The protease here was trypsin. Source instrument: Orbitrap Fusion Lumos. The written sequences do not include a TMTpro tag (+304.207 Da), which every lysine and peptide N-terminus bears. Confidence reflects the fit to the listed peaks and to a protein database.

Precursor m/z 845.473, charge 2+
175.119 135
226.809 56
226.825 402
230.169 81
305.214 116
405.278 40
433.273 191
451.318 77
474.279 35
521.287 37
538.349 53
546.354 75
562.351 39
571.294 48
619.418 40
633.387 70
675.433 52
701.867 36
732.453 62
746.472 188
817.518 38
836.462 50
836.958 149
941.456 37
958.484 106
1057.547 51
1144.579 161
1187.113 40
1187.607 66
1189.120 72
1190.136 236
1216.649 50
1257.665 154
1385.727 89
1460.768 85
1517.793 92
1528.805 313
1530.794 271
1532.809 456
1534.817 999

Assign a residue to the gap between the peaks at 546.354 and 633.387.
Between the peaks lies a gap of 87.033, matching serine (S), for which the residue mass is 87.032.

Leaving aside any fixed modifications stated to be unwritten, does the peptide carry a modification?
No.

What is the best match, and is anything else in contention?
QLSVNQQNWLR
Chance of being right: 99%

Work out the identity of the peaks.
m/z 175.119: y1 +R
m/z 474.279: y3 +WL
m/z 958.484: y7
m/z 1057.547: y8 +V
m/z 1144.579: y9 +S
m/z 1257.665: y10 +L
m/z 433.273: b1 +Q
m/z 546.354: b2 +L
m/z 633.387: b3 +S
m/z 732.453: b4 +V
m/z 1216.649: b8
m/z 571.294: y4-NH3
m/z 941.456: y7-NH3
m/z 405.278: a1
m/z 836.462: precursor-H2O++
m/z 836.958: precursor-NH3++
m/z 305.214: whole tag

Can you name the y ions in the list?
y1, y3, y7, y8, y9 and y10.

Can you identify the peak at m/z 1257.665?
m/z 1257.665 is labelled y10, which refers to the last 10 residues (LSVNQQNWLR), charge 1+.

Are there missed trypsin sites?
No site was missed.

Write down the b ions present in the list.
b1, b2, b3, b4 and b8.